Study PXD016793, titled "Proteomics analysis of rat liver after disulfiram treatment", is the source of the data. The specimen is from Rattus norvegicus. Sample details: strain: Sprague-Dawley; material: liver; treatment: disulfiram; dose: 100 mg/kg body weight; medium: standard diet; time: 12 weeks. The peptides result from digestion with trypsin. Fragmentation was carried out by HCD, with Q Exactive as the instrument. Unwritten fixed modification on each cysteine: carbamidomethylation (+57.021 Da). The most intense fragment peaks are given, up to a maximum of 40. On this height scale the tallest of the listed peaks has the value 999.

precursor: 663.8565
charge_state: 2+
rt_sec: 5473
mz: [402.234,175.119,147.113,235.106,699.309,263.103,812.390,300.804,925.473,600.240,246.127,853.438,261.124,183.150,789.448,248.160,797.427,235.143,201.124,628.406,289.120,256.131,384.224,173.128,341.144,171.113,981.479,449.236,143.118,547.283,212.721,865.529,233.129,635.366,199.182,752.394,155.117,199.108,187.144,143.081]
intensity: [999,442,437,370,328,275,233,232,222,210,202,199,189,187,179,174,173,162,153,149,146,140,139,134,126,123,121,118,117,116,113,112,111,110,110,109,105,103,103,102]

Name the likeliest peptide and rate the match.
DFAEHVLIPGTK, 0.99

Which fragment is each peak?
y1 147.113, a2 235.106, y2 248.160, internal PGT 256.131, b2 263.103, y4-H2O 384.224, y4 402.234, b5 600.240, y6 628.406, b6 699.309, b7 812.390, b8 925.473